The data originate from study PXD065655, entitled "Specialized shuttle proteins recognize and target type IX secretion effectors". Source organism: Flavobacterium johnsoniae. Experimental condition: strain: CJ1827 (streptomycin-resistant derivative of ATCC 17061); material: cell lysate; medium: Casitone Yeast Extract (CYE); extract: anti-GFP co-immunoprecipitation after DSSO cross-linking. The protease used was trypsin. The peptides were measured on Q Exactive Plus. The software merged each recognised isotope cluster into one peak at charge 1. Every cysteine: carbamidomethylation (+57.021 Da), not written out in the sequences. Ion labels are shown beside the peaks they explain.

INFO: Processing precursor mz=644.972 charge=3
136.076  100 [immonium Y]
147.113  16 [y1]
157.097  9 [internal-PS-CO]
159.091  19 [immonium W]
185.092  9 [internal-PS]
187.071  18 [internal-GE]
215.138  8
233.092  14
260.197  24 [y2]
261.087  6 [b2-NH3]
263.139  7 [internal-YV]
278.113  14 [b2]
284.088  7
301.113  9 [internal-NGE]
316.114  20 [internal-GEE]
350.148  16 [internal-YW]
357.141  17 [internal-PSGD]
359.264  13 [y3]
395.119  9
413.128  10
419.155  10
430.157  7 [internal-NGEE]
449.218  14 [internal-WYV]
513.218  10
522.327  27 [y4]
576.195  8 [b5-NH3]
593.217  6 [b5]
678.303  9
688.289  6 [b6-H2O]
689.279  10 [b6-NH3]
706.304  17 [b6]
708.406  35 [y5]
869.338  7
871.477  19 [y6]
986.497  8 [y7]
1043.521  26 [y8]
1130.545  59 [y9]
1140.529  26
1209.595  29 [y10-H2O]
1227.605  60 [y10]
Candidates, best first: {"YNGEELPSGDYWYVLK": "secure, 99%"}
Modified residues: none | Molecular formula: C91H125N19O28 | Intensity explained: 85% | Backbone bonds with an ion: 12 of 15